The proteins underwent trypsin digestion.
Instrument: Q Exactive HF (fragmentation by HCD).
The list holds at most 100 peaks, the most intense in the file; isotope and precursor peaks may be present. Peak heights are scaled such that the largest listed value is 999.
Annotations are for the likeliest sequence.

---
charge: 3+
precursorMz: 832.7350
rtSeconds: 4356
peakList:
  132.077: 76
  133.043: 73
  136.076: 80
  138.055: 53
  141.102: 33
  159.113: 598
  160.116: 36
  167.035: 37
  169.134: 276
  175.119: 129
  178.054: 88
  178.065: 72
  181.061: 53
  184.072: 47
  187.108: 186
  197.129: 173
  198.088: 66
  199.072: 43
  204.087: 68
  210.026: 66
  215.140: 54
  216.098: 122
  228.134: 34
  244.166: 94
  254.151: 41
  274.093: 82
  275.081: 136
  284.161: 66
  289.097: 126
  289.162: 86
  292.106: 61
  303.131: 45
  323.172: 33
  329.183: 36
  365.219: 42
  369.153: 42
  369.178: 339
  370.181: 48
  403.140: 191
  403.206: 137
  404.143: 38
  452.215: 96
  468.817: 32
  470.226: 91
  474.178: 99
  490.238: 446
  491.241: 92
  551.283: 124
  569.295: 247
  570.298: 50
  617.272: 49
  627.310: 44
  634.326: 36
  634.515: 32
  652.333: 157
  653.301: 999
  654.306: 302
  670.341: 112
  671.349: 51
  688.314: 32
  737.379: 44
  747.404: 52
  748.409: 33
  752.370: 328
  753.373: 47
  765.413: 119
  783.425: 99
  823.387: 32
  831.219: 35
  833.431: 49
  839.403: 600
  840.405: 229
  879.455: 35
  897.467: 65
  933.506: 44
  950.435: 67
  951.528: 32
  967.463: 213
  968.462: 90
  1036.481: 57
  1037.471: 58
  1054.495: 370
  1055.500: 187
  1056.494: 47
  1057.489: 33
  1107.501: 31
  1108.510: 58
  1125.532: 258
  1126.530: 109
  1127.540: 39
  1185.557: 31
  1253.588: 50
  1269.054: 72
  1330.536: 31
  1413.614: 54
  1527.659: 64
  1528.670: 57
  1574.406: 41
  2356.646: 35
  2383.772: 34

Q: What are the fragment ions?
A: {"175.119": "y1 +R", "289.162": "y2 +N", "403.206": "y3 +N", "490.238": "y4 +S", "653.301": "y5 +Y", "752.370": "y6 +V", "839.403": "y7 +S", "967.463": "y8 +Q", "1054.495": "y9 +S", "1125.532": "y10 +A", "1253.588": "y11 +Q", "1413.614": "y12 +C(+57.02)", "1527.659": "y13 +N", "187.108": "b2 +SV", "284.161": "b3 +P", "950.435": "y8-17", "1036.481": "y9-18", "1037.471": "y9-17", "1108.510": "y10-17", "365.219": "b4-18", "737.379": "b8-18", "159.113": "a2", "169.134": "internal VP-28", "197.129": "internal VP", "198.088": "internal SQ-18", "215.140": "internal TI", "216.098": "internal SQ", "228.134": "internal IN", "254.151": "internal PVG", "275.081": "internal NC(+57.02)", "289.097": "internal C(+57.02)Q", "303.131": "internal SQS", "329.183": "internal TIN", "369.178": "internal PVGD", "403.140": "internal NC(+57.02)Q", "470.226": "internal PVGDT", "474.178": "internal NC(+57.02)QA", "569.295": "internal PVGDTV", "133.043": "imm. C(cam)", "136.076": "imm. Y", "160.116": "a2 13C", "370.181": "internal PVGD 13C", "404.143": "internal NC(+57.02)Q 13C", "491.241": "y4 13C", "570.298": "internal PVGDTV 13C", "654.306": "y5 13C", "753.373": "y6 13C", "840.405": "y7 13C", "968.462": "y8 13C", "1055.500": "y9 13C", "1056.494": "y9 13C2", "1057.489": "y9 13C3", "1126.530": "y10 13C", "1127.540": "y10 13C2", "1528.670": "y13 13C"}

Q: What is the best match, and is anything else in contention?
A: SVPVGDTVTINC(+57.02)QASQSVYSNNR
Posterior probability: 0.99

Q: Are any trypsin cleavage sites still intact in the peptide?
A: It has none.

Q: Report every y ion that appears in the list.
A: y1, y2, y3, y4, y5, y6, y7, y8, y9, y10, y11, y12 and y13.

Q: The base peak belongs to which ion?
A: Peak m/z 653.301 -> y5: the last 5 residues (YSNNR), charge 1+.

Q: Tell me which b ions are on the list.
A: b2 and b3.